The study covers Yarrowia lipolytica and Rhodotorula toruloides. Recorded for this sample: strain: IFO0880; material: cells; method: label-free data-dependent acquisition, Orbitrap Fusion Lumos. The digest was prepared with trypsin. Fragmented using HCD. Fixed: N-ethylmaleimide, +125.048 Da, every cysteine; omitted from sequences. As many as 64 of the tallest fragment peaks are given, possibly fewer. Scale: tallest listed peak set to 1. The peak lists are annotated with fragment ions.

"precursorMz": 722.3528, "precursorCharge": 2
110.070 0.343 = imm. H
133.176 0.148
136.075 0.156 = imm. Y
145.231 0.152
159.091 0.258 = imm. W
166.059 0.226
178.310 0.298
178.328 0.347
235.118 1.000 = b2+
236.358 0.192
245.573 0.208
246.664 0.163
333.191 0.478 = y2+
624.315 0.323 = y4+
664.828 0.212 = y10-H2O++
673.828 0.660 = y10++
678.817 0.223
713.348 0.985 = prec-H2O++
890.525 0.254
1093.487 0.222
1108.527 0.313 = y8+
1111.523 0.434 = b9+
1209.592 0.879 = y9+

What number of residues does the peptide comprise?
11 residues.

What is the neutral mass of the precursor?
(m/z − 1.00728) × 2 = 1442.691 Da.

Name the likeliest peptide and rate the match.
{"PHTQNEIYQWK": "high"}

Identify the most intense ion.
m/z 235.118 = b2+; the first 2 residues (PH), charge 1+.